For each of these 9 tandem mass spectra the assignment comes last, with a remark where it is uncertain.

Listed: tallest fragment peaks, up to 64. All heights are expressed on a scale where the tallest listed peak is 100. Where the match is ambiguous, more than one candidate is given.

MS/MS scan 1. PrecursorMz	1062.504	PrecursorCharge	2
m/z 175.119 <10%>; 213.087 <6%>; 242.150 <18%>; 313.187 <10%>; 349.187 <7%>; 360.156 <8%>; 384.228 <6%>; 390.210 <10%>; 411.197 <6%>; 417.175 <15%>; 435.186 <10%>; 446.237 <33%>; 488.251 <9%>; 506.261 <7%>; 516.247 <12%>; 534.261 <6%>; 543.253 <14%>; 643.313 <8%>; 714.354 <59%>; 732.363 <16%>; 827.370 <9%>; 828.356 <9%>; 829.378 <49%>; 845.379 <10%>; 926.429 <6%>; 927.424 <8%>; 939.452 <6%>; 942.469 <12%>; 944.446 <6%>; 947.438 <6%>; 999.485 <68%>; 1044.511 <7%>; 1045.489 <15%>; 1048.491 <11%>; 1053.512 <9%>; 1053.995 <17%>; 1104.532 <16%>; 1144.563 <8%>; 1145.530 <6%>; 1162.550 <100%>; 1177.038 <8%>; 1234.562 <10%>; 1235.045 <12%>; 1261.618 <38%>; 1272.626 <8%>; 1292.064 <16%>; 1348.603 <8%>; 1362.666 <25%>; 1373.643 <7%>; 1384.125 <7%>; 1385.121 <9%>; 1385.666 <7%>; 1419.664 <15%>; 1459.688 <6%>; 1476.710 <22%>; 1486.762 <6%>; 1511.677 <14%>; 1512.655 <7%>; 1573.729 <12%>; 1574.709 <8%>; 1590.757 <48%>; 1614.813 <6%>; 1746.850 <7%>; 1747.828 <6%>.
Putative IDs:
- ETFGVNNAVYGID(-18.01)AMNPSSR, 0.35
- other, 0.65
Peak assignments: 175.12 is y1, 213.09 is b2-H2O, 349.19 is y3, 360.16 is b3-H2O, 417.18 is b4-H2O, 435.19 is b4, 446.24 is y4, 516.25 is b5-H2O, 534.26 is b5, 543.25 is y5-NH3, 947.44 is y18++, 1053.51 is p-H2O++, 1054.00 is p-NH3++, 1362.67 is y13, 1459.69 is y14-NH3, 1476.71 is y14, 1573.73 is y15-NH3, 1590.76 is y15, 1746.85 is y17

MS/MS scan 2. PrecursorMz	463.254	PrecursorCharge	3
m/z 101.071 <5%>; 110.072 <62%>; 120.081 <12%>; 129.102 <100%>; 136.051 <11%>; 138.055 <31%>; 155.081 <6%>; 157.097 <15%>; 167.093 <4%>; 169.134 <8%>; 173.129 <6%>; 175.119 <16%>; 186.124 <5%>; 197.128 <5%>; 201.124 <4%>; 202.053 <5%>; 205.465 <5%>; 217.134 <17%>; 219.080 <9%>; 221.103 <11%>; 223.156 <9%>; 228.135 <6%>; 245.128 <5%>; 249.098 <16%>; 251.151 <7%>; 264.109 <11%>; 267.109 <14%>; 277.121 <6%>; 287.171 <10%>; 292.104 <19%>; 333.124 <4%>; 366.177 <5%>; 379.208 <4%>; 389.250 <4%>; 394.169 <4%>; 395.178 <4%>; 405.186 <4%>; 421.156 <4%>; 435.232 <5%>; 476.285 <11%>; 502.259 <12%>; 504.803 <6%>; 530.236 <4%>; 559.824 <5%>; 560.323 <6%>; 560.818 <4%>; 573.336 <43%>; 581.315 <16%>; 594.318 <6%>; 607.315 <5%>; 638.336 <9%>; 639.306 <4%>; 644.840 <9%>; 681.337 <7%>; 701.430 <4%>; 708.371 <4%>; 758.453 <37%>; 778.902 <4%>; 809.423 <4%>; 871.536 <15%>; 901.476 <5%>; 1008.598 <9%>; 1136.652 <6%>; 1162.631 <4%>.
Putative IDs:
- NHQHIGKPSTIR, 0.90
Peak assignments: 101.07 is imm(Q), 110.07 is imm(H), 175.12 is y1, 186.12 is y3-H2O++, 287.17 is y5++, 379.21 is QHI internal, 389.25 is y3, 476.29 is y4, 504.80 is y9++, 559.82 is y10-H2O++, 560.32 is y10-H2O++ isotope, 573.34 is y5, 701.43 is y6, 758.45 is y7, 871.54 is y8, 1008.60 is y9, 1136.65 is y10

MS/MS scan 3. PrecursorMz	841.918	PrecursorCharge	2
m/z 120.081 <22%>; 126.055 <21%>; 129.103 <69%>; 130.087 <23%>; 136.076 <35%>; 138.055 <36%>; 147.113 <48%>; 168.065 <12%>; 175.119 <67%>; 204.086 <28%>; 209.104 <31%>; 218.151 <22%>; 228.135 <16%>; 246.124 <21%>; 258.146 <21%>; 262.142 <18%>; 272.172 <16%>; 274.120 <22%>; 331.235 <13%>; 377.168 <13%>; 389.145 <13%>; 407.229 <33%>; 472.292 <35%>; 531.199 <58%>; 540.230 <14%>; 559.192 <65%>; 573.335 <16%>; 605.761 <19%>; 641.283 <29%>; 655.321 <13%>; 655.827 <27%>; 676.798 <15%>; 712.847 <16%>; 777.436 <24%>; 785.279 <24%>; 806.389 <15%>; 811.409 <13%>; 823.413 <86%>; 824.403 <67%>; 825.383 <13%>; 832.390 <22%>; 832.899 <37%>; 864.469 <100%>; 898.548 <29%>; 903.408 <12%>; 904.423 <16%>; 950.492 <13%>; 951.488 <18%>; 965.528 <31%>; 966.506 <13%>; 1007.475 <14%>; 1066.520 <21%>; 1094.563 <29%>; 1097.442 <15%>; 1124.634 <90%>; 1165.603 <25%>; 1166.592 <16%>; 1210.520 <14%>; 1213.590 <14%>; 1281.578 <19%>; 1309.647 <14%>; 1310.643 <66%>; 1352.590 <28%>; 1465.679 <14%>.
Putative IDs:
- SNM(+15.99)GH(+15.99)PEPASGLAALAK, 0.70
- other, 0.30
Peak assignments: 129.10 is y1-H2O, 130.09 is y1-NH3, 147.11 is y1, 218.15 is y2, 258.15 is SGL internal, 331.24 is y3, 531.20 is a5, 559.19 is b5, 605.76 is b12++, 641.28 is b13++, 676.80 is b14++, 785.28 is b7, 832.90 is p-H2O++, 898.55 is y10, 1097.44 is b11, 1124.63 is y12, 1210.52 is b12, 1281.58 is b13, 1352.59 is b14, 1465.68 is b15

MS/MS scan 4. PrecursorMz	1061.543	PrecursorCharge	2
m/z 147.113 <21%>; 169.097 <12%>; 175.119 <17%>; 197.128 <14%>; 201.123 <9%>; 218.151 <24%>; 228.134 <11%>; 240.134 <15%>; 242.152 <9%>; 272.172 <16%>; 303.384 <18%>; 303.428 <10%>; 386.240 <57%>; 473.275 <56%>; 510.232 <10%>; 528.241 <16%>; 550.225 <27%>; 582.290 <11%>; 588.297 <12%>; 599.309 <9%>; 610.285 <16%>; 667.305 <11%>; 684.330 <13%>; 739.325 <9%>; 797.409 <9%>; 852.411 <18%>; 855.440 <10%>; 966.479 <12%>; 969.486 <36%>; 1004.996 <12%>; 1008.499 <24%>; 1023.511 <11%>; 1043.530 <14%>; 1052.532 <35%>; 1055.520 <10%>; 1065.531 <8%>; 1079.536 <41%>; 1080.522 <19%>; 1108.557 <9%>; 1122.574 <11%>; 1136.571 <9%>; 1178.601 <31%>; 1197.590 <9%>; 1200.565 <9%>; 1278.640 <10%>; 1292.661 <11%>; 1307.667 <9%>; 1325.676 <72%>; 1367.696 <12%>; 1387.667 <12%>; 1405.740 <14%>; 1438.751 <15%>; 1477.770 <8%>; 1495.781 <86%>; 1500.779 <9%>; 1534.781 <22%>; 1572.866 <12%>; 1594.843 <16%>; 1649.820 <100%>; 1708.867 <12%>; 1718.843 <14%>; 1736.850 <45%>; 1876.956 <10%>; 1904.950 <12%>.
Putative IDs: no confident match

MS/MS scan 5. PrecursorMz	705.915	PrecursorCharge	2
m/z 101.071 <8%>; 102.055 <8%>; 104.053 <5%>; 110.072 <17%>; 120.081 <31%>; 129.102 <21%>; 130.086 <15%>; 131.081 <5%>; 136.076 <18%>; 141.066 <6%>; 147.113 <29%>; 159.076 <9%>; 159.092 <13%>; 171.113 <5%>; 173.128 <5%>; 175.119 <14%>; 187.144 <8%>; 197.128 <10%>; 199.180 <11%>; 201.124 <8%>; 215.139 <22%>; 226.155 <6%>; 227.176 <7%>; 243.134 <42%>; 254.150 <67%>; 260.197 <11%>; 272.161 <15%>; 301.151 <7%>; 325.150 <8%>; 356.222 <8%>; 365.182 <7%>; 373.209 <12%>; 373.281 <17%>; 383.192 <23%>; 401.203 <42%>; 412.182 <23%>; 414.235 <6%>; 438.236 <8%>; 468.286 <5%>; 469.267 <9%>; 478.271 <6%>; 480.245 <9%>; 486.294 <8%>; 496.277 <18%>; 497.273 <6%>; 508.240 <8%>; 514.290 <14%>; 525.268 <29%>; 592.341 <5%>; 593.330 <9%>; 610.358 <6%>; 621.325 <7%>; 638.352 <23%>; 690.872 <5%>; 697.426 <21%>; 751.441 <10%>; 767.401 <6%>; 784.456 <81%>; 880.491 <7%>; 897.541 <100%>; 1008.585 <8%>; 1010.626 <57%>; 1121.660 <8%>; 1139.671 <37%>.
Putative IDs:
- GTIEILSD(-18.01)VQLIK, 0.85
- other, 0.15
Peak assignments: 101.07 is imm(Q), 102.06 is imm(E), 129.10 is y1-H2O, 130.09 is y1-NH3, 131.08 is a2, 141.07 is b2-H2O, 147.11 is y1, 159.08 is b2, 173.13 is LS-CO internal, 187.14 is TI-CO internal, 197.13 is TI-H2O internal, 199.18 is IL-CO internal, 201.12 is LS internal, 215.14 is TI internal, 227.18 is IL internal, 243.13 is IE internal, 254.15 is b3-H2O, 260.20 is y2, 272.16 is b3, 325.15 is D(-18.01)VQ internal, 373.21 is a4, 373.28 is y3, 383.19 is b4-H2O, 401.20 is b4, 412.18 is SD(-18.01)VQ internal, 438.24 is D(-18.01)VQL internal, 486.29 is a5, 496.28 is b5-H2O, 514.29 is b5, 697.43 is y6, 784.46 is y7, 897.54 is y8, 1010.63 is y9, 1121.66 is y10-H2O, 1139.67 is y10

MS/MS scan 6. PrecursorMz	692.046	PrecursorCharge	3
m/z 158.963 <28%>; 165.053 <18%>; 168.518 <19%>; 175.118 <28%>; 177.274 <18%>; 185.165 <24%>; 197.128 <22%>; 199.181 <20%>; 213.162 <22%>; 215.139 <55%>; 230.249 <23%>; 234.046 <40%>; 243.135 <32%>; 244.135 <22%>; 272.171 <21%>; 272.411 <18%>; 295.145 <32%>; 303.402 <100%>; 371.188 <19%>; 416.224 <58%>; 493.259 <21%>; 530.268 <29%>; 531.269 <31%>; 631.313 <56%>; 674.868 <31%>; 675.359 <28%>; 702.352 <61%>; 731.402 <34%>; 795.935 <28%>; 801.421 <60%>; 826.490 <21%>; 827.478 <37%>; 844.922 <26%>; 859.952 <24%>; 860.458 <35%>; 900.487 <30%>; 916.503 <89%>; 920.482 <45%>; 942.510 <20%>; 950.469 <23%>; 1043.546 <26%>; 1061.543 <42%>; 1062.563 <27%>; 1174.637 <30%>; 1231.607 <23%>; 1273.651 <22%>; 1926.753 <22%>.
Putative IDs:
- EILEQLLEAIVVATNPSGR and a sodium ion in place of a proton (+21.982 Da), position not fixed by the fragments, 0.90
Peak assignments: 175.12 is y1, 215.14 is a2, 243.14 is b2, 416.22 is y4, 530.27 is y5, 631.31 is y6, 674.87 is y13++, 702.35 is y7, 731.40 is y14++, 801.42 is y8, 859.95 is y16++, 860.46 is y16++ isotope, 900.49 is y9, 916.50 is y17++, 1043.55 is b9-H2O, 1061.54 is b9, 1174.64 is b10

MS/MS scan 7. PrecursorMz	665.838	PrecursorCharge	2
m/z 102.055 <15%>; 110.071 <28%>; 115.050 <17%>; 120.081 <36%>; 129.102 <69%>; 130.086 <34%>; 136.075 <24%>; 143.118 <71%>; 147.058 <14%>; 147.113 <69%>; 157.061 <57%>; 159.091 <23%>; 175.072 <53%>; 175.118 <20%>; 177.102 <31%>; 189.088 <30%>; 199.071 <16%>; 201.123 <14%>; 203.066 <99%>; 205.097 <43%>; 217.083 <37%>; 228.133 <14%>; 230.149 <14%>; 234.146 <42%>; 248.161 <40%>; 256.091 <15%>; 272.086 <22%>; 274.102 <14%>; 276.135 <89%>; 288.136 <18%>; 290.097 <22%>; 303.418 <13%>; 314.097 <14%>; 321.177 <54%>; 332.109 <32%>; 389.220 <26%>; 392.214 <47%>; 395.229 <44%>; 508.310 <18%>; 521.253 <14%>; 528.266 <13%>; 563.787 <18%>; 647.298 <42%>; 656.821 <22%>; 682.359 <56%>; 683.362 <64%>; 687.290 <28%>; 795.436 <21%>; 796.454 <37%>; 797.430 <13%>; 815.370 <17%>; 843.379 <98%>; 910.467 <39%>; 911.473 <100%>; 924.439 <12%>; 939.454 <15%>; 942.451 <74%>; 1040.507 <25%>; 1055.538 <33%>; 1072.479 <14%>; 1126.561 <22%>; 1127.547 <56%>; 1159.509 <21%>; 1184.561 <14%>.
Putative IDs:
- GFALVGVGSEASSK and a sodium ion in place of a proton (+21.982 Da), position not fixed by the fragments, 0.90
Peak assignments: 120.08 is imm(F), 129.10 is y1-H2O, 130.09 is y1-NH3, 147.11 is y1, 177.10 is a2, 205.10 is b2, 234.15 is y2, 276.14 is b3, 321.18 is y3, 389.22 is b4, 392.21 is y4, 528.27 is y11++, 563.79 is y12++, 656.82 is p-H2O++, 687.29 is y7, 843.38 is y9, 924.44 is y10-H2O, 939.45 is b10, 942.45 is y10, 1055.54 is y11, 1126.56 is y12, 1184.56 is b13

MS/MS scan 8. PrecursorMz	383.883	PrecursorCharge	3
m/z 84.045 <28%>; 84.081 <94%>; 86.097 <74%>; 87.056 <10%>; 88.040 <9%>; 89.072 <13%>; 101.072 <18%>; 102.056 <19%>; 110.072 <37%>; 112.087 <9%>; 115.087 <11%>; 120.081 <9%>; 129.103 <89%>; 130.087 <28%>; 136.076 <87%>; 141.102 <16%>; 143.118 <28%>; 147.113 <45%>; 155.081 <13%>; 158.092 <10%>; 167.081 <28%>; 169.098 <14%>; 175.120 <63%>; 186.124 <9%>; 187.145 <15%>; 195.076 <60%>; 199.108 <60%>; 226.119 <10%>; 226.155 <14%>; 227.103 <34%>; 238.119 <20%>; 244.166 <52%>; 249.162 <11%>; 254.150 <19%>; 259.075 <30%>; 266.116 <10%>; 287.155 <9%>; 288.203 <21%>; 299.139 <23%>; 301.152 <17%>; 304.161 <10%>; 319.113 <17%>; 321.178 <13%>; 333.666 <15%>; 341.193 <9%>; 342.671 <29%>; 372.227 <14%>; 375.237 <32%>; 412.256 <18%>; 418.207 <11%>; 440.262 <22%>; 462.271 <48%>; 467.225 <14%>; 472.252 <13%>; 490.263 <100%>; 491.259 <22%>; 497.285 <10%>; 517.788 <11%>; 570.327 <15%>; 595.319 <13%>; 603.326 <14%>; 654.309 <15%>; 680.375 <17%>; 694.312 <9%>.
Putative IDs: no peptide assigned

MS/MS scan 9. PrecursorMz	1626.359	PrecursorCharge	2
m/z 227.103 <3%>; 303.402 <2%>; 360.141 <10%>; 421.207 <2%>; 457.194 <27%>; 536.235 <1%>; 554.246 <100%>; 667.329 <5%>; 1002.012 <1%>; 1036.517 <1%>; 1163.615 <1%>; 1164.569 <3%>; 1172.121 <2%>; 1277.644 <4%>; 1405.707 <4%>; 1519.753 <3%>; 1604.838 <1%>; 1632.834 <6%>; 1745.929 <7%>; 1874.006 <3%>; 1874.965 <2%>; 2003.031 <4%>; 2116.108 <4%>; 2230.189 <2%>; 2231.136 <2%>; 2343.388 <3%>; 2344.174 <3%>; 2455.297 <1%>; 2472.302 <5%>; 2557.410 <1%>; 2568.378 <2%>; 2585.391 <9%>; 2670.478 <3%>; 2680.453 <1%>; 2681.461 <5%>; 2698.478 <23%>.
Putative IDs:
- VNLSQDLEHQLQNIIQELNLEILPPPED, 0.99
Peak assignments: 227.10 is PE internal, 360.14 is y3, 421.21 is PPPE internal, 457.19 is y4, 536.24 is y5-H2O, 554.25 is y5, 667.33 is y6, 1002.01 is b17++, 1036.52 is b9, 1163.62 is b20-NH3++, 1164.57 is b10, 1172.12 is b20++, 1277.64 is b11, 1405.71 is b12, 1519.75 is b13, 1604.84 is a14, 1632.83 is b14, 1745.93 is b15, 1874.01 is b16, 2003.03 is b17, 2116.11 is b18, 2230.19 is b19, 2472.30 is b21, 2568.38 is b22-NH3, 2585.39 is b22, 2680.45 is b23-H2O, 2681.46 is b23-NH3, 2698.48 is b23

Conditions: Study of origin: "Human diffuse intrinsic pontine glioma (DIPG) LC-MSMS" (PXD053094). Sample: Homo sapiens. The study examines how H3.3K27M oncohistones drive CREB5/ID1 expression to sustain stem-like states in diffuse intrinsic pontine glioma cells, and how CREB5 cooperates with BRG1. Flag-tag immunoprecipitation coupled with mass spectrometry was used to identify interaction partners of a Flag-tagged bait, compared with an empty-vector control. Sample details: material: anti-Flag immunoprecipitate from whole-cell lysate; extract: Flag affinity pull-down, SDS-PAGE gel bands. Digestion of the proteins employed trypsin. The instrument was Q Exactive HF, and the fragmentation method was HCD.